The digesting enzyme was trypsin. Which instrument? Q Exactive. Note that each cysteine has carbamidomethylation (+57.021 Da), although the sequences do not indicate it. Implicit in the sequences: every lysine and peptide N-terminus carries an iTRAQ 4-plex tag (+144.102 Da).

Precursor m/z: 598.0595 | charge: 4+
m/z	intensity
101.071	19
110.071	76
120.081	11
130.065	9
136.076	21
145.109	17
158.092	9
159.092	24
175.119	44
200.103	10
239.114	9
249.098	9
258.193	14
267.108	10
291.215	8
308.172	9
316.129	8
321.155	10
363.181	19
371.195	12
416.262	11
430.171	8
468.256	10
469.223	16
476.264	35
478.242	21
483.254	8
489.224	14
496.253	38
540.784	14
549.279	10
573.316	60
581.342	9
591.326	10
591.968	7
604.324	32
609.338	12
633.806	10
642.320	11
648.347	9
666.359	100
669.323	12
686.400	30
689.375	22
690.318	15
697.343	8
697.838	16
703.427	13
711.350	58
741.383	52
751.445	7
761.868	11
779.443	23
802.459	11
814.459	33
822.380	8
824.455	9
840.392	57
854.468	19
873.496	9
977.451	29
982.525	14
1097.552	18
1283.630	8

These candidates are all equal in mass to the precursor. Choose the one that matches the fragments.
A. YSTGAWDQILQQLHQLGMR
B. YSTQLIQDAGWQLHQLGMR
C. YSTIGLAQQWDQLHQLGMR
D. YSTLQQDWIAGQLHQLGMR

C. Series b and y, matched ions: 10 for A, 10 for B, 17 for C and 11 for D.

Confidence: 99%
Fragment matches:
imm. Q	101.071
imm. H	110.071
imm. Y	136.076
cleaved tag	145.109
y_1-NH3	158.092
imm. W	159.092
y_1	175.119
internal AQ	200.103
b_1	308.172
y_3	363.181
y_6 2+	371.195
internal QWD	430.171
a_3	468.256
y_4	476.264
b_3-H2O	478.242
y_8-NH3 2+	483.254
b_3	496.253
y_9 2+	549.279
a_4	581.342
b_4-H2O	591.326
y_5	604.324
b_4	609.338
y_10-NH3 2+	633.806
y_10 2+	642.320
b_5-H2O	648.347
b_5	666.359
y_11-H2O 2+	697.343
y_11-NH3 2+	697.838
y_6	741.383
a_6	751.445
y_12-NH3 2+	761.868
b_6	779.443
y_7	854.468
y_8	982.525
y_9	1097.552
y_10	1283.630